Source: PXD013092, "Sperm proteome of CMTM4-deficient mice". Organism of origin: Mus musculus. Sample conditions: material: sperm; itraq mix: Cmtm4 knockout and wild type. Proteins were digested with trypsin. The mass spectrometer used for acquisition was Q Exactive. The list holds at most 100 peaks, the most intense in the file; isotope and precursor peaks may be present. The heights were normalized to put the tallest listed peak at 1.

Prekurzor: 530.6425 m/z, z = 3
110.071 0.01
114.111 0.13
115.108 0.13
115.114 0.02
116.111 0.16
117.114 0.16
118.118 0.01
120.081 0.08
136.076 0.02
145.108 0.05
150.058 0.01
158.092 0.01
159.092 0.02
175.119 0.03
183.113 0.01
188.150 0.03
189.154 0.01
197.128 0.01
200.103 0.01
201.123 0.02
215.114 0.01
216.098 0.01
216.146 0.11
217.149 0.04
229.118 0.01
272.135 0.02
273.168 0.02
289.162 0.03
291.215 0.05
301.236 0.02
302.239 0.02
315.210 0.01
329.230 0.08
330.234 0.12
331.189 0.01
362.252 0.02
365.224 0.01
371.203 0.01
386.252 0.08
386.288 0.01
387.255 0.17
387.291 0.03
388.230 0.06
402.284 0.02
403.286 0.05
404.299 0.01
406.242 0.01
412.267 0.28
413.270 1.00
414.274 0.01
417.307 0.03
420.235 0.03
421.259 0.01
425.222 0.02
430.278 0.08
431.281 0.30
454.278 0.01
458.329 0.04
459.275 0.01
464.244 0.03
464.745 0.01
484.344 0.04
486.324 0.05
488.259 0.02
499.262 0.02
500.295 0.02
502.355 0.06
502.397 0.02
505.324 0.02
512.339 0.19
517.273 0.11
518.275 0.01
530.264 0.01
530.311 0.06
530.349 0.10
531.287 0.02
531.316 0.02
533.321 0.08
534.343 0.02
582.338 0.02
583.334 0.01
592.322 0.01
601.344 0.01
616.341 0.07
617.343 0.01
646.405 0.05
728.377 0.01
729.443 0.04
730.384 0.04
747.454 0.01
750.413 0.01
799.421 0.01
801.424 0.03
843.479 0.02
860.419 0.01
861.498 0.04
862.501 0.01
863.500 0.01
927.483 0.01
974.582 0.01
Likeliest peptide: (itraq4)-QFLLTNLVEVGGR
Confidence in the match: confident, 99%
Competing matches: n/a
PTMs: an iTRAQ 4-plex tag on the N-terminus
Chemical formula: C69[13C]3H120N19[15N]O20
Monoisotopic mass: 1588.9059 Da
Explained intensity: 29%
Backbone bonds with an ion: 11 of 12
Organism: Mus musculus
Measured neutral mass: 1588.906 Da
Order taken from the database: none
What each peak is: 114.111 = reporter; 115.108 = reporter; 115.114 = reporter; 116.111 = reporter; 117.114 = reporter; 118.118 = reporter iso1; 120.081 = imm. F; 145.108 = cleaved tag; 158.092 = y1-NH3; 175.119 = y1; 215.114 = y2-NH3; 272.135 = y3-NH3; 273.168 = b1; 289.162 = y3; 371.203 = y4-NH3; 388.230 = y4; 420.235 = b2; 464.244 = y9-NH3²⁺; 464.745 = y9-NH3²⁺ iso1; 499.262 = y5-H2O; 505.324 = a3; 517.273 = y5; 518.275 = y5 iso1; 533.321 = b3; 616.341 = y6; 617.343 = y6 iso1; 646.405 = b4; 729.443 = b5-H2O; 747.454 = b5; 861.498 = b6; 862.501 = b6 iso1; 863.500 = b6 iso2; 927.483 = y9-NH3; 974.582 = b7